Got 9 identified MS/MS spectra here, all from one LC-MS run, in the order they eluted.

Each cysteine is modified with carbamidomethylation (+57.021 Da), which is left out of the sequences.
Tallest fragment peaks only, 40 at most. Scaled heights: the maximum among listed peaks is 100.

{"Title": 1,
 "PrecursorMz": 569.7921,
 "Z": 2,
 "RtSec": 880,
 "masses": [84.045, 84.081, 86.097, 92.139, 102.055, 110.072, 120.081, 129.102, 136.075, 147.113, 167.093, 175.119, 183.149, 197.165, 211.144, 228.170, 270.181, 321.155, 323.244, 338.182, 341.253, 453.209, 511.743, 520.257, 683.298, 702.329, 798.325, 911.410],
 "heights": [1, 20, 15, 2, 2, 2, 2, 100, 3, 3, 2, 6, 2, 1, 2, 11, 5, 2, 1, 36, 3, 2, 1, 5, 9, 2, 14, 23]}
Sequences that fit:
* VKIDTEDYR, probability 99%
Modified residues: none | Monoisotopic mass: 1137.5666 Da | Precursor mass error: +2.7 ppm | Share of listed intensity explained: 57% | Bonds covered: 7 of 8 | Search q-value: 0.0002 | From protein: RNA-binding protein KhpB (khpB, C7GCL1) | Position in protein: 132-140 | Species: Roseburia intestinalis | Precursor neutral mass: 1137.570 Da
Fragment matches: 84.045 = Imm-E-H2O, 84.081 = Imm-K-NH3, 86.097 = Imm-L/I, 102.055 = Imm-E, 136.075 = Imm-Y, 175.119 = y1, 211.144 = b2-NH3, 228.170 = b2, 321.155 = y2-NH3, 323.244 = b3-H2O, 338.182 = y2, 341.253 = b3, 453.209 = y3, 511.743 = y8-NH3^2+, 520.257 = y8^2+, 683.298 = y5, 798.325 = y6, 911.410 = y7

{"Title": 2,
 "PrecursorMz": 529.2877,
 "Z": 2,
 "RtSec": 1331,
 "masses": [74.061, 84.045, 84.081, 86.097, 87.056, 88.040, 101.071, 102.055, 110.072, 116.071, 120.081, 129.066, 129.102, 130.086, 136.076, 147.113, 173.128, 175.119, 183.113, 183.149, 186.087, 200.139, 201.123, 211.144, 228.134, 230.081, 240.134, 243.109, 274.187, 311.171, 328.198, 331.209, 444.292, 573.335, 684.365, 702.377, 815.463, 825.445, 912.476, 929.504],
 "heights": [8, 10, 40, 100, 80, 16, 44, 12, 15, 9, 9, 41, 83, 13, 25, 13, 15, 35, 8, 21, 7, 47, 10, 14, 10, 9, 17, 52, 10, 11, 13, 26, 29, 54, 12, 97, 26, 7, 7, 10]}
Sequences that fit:
* GANIEELGVR, probability 99%
Modified residues: none | Monoisotopic mass: 1056.5564 Da | Precursor mass error: +4.2 ppm | Share of listed intensity explained: 66% | Bonds covered: 8 of 9 | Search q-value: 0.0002 | Precursor neutral mass: 1056.561 Da
Fragment matches: 84.045 = Imm-E-H2O, 86.097 = Imm-L/I, 87.056 = Imm-N, 101.071 = a2, 102.055 = Imm-E, 129.066 = b2, 175.119 = y1, 186.087 = int(AN), 200.139 = int(NI-CO), 228.134 = int(NI), 243.109 = b3, 274.187 = y2, 331.209 = y3, 444.292 = y4, 573.335 = y5, 684.365 = y6-H2O, 702.377 = y6, 815.463 = y7, 912.476 = y8-NH3, 929.504 = y8

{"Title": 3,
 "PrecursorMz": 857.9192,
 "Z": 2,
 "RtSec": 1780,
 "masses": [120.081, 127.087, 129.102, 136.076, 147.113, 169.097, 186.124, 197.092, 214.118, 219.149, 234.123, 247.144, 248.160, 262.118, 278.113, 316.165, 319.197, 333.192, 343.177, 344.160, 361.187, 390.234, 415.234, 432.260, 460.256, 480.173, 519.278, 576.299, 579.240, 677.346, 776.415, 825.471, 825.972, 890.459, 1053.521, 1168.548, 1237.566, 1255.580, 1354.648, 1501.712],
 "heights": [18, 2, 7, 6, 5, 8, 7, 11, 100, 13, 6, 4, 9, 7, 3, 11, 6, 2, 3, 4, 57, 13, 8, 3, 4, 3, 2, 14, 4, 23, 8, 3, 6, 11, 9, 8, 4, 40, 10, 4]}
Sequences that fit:
* VNFVSDYNVTGEAATK, probability 99%
Modified residues: none | Monoisotopic mass: 1713.8210 Da | Precursor mass error: +1.7 ppm | Share of listed intensity explained: 91% | Bonds covered: 14 of 15 | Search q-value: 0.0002 | From protein: Phosphoglycerate kinase (pgk, C7GDN2) | Position in protein: 90-105 | Species: Roseburia intestinalis | Precursor neutral mass: 1713.824 Da
Fragment matches: 120.081 = Imm-F, 129.102 = y1-H2O, 136.076 = Imm-Y, 147.113 = y1, 186.124 = a2, 197.092 = b2-NH3, 214.118 = b2, 219.149 = int(FV-CO), 234.123 = int(NF-CO), 247.144 = int(FV), 248.160 = y2, 262.118 = int(NF), 278.113 = int(YN), 319.197 = y3, 333.192 = a3, 343.177 = b3-H2O, 344.160 = b3-NH3, 361.187 = b3, 390.234 = y4, 432.260 = a4, 460.256 = b4, 480.173 = int(SDYN), 519.278 = y5, 576.299 = y6, 677.346 = y7, 776.415 = y8, 890.459 = y9, 1053.521 = y10, 1168.548 = y11, 1237.566 = y12-H2O, 1255.580 = y12, 1354.648 = y13, 1501.712 = y14

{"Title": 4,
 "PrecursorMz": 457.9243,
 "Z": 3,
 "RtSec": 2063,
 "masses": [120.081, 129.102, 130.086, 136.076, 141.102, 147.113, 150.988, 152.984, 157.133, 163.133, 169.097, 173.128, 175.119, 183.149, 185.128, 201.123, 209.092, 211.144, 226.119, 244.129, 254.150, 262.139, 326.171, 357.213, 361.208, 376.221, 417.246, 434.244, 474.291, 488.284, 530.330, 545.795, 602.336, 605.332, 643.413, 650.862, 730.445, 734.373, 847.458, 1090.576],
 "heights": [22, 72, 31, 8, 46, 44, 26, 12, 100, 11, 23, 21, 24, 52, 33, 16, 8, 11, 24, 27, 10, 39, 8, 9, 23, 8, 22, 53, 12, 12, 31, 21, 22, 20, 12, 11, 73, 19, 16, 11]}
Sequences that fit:
* APIDKLEMLVDK, probability 99%
Modified residues: none | Monoisotopic mass: 1370.7479 Da | Precursor mass error: +2.3 ppm | Share of listed intensity explained: 51% | Bonds covered: 11 of 11 | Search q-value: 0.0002 | From protein: Glutamate--ammonia ligase, catalytic domain protein (glnA, C7G5D7) | Position in protein: 680-691 | Species: Roseburia intestinalis | Precursor neutral mass: 1370.751 Da
Fragment matches: 129.102 = y1-H2O, 130.086 = y1-NH3, 141.102 = a2, 147.113 = y1, 169.097 = b2, 244.129 = y2-H2O, 254.150 = b5-H2O^2+, 262.139 = y2, 326.171 = int(PID), 357.213 = int(IDK), 361.208 = y3, 434.244 = y11^3+, 474.291 = y4, 488.284 = y8^2+, 545.795 = y9^2+, 602.336 = y10^2+, 605.332 = y5, 650.862 = y11^2+, 734.373 = y6, 847.458 = y7, 1090.576 = y9

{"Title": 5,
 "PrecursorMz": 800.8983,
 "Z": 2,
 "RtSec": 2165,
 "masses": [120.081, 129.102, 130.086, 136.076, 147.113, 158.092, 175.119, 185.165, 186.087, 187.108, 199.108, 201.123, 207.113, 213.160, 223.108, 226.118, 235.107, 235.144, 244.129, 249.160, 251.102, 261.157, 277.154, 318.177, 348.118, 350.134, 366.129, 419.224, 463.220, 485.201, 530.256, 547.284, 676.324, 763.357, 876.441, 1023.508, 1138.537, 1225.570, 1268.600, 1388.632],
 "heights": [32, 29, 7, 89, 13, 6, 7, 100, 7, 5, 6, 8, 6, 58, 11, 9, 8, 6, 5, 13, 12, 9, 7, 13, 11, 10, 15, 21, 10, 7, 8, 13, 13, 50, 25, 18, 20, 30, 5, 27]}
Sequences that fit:
* LVYSDFLSEQTGNK, probability 99%
Modified residues: none | Monoisotopic mass: 1599.7781 Da | Precursor mass error: +2.5 ppm | Share of listed intensity explained: 88% | Bonds covered: 12 of 13 | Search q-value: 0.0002 | Precursor neutral mass: 1599.782 Da
Fragment matches: 120.081 = Imm-F, 129.102 = y1-H2O, 130.086 = y1-NH3, 136.076 = Imm-Y, 147.113 = y1, 185.165 = a2, 201.123 = int(LS), 213.160 = b2, 223.108 = int(YS-CO), 244.129 = y2-NH3, 251.102 = int(YS), 261.157 = y2, 318.177 = y3, 348.118 = int(YSD-H2O), 350.134 = int(SDF), 366.129 = int(YSD), 419.224 = y4, 463.220 = int(SDFL), 530.256 = y5-NH3, 547.284 = y5, 676.324 = y6, 763.357 = y7, 876.441 = y8, 1023.508 = y9, 1138.537 = y10, 1225.570 = y11, 1388.632 = y12

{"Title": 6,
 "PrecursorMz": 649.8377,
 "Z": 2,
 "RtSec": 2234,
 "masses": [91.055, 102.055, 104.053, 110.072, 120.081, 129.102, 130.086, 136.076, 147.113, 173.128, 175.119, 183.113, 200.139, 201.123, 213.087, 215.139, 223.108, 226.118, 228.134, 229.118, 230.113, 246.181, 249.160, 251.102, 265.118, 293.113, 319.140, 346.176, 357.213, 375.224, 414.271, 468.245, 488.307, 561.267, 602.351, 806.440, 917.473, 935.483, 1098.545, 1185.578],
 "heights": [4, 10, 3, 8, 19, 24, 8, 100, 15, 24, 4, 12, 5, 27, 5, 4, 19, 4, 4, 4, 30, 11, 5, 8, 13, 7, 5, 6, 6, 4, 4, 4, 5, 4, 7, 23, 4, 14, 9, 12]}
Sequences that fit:
* ISYEGFNLEVK, probability 99%
Modified residues: none | Monoisotopic mass: 1297.6554 Da | Precursor mass error: +4.2 ppm | Share of listed intensity explained: 85% | Bonds covered: 9 of 10 | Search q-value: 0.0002 | Precursor neutral mass: 1297.661 Da
Fragment matches: 102.055 = Imm-E, 120.081 = Imm-F, 129.102 = y1-H2O, 130.086 = y1-NH3, 136.076 = Imm-Y, 147.113 = y1, 173.128 = a2, 183.113 = b2-H2O, 200.139 = int(NL-CO), 201.123 = b2, 223.108 = int(SY-CO), 228.134 = int(NL), 229.118 = int(EV), 246.181 = y2, 251.102 = int(SY), 265.118 = int(YE-CO), 293.113 = int(YE), 319.140 = int(GFN), 346.176 = b3-H2O, 357.213 = y3-H2O, 375.224 = y3, 468.245 = y8^2+, 488.307 = y4, 602.351 = y5, 806.440 = y7, 917.473 = y8-H2O, 935.483 = y8, 1098.545 = y9, 1185.578 = y10

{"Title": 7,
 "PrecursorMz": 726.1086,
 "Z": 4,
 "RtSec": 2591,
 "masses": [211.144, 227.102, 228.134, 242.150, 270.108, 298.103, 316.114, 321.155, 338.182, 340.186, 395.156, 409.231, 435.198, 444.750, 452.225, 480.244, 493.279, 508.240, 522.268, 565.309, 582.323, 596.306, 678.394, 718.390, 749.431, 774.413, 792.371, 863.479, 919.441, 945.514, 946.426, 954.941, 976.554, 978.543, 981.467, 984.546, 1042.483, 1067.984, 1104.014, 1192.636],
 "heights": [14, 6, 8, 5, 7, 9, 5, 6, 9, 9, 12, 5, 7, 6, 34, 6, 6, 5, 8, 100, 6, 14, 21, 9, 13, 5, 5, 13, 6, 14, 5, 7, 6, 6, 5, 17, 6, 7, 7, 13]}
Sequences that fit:
* EGEPLENKYFYTTHSELNAILNYR, probability 90%
Modified residues: none | Monoisotopic mass: 2900.3981 Da | Precursor mass error: +2.5 ppm | Share of listed intensity explained: 68% | Bonds covered: 9 of 23 | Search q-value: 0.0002 | From protein: Cytidine and deoxycytidylate deaminase zinc-binding region (ribD_2, C7G5G9) | Position in protein: 66-89 | Species: Roseburia intestinalis | Precursor neutral mass: 2900.405 Da
Fragment matches: 211.144 = int(PL), 227.102 = int(EP), 228.134 = int(LN), 298.103 = b3-H2O, 316.114 = b3, 321.155 = y2-NH3, 338.182 = y2, 340.186 = int(EPL), 395.156 = b4-H2O, 435.198 = y3-NH3, 452.225 = y3, 508.240 = b5-H2O, 565.309 = y4, 582.323 = int(PLENK), 678.394 = y5, 749.431 = y6, 863.479 = y7, 976.554 = y8, 1042.483 = b9-H2O, 1067.984 = b18-H2O^2+, 1192.636 = y10

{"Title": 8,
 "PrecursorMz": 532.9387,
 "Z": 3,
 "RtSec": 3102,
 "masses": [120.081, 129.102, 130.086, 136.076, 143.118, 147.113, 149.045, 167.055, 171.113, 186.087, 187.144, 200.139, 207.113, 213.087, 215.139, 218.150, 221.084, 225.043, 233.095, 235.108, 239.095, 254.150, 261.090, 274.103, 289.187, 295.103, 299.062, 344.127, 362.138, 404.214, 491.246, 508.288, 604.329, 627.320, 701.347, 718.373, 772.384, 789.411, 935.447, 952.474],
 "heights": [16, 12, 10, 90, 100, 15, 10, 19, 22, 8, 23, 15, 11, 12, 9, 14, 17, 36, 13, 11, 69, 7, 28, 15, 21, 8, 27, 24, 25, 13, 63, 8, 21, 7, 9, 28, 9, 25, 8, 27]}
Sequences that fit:
* GIMETIYANISDAAK, probability 99%
Modified residues: none | Monoisotopic mass: 1595.7865 Da | Precursor mass error: +4.9 ppm | Share of listed intensity explained: 75% | Bonds covered: 10 of 14 | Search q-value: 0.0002 | From protein: Glutamate dehydrogenase (gdh, C7G5J4) | Position in protein: 404-418 | Species: Roseburia intestinalis | Precursor neutral mass: 1595.794 Da
Fragment matches: 129.102 = y1-H2O, 130.086 = y1-NH3, 136.076 = Imm-Y, 143.118 = a2, 147.113 = y1, 171.113 = b2, 186.087 = int(AN), 187.144 = int(TI-CO), 200.139 = y2-H2O, 207.113 = int(YA-CO), 215.139 = int(TI), 218.150 = y2, 233.095 = int(ME-CO), 235.108 = int(YA), 261.090 = int(ME), 274.103 = int(SDA), 289.187 = y3, 344.127 = int(MET-H2O), 362.138 = int(MET), 404.214 = y4, 491.246 = y5, 604.329 = y6, 627.320 = b6-H2O, 701.347 = y7-NH3, 718.373 = y7, 772.384 = y8-NH3, 789.411 = y8, 935.447 = y9-NH3, 952.474 = y9

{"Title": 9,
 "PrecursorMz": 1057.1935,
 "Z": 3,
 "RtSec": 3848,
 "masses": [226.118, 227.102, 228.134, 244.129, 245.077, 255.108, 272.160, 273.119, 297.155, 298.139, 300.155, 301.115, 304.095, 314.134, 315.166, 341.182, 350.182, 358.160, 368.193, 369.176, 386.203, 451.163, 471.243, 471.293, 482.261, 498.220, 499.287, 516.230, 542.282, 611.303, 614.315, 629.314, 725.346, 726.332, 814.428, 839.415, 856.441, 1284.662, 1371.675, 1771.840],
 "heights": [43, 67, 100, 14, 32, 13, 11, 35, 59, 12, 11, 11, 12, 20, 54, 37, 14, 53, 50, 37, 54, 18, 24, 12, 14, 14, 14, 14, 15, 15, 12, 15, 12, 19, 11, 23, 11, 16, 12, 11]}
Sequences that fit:
* LNSAIDELLADGTVKEISEKYFGMDVSQP, probability 90%
Modified residues: none | Monoisotopic mass: 3168.5537 Da | Precursor mass error: +1.6 ppm | Share of listed intensity explained: 82% | Bonds covered: 7 of 28 | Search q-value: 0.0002 | From protein: ABC transporter, substrate-binding protein, family 3 (RIL182_00217, C7GCP2) | Position in protein: 256-284 | Species: Roseburia intestinalis | Precursor neutral mass: 3168.559 Da
Fragment matches: 226.118 = y2-H2O, 227.102 = y2-NH3, 228.134 = b2, 244.129 = y2, 245.077 = int(DE), 255.108 = int(NSA-H2O), 272.160 = int(SAI), 273.119 = int(NSA), 297.155 = b3-H2O, 298.139 = b3-NH3, 300.155 = int(AID), 304.095 = int(GMD), 314.134 = y3-NH3, 315.166 = b3, 358.160 = int(IDE), 368.193 = b4-H2O, 369.176 = b4-NH3, 386.203 = b4, 451.163 = int(FGMD), 471.243 = int(IDEL), 471.293 = a5, 482.261 = b5-NH3, 499.287 = b5, 614.315 = b6, 725.346 = b7-H2O, 726.332 = b7-NH3, 839.415 = b8-NH3, 856.441 = b8

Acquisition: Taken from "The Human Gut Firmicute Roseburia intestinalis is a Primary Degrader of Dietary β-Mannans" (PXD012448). The sample material stems from Roseburia intestinalis L1-82. Conditions of this sample: strain: L1-82; genome: PRJNA30005; medium: YCFA with 0.5% acetylated galactoglucomannan; time: mid-exponential phase. Proteins were subjected to digestion with trypsin. Instrument used: Q Exactive. Fragmentation used: HCD.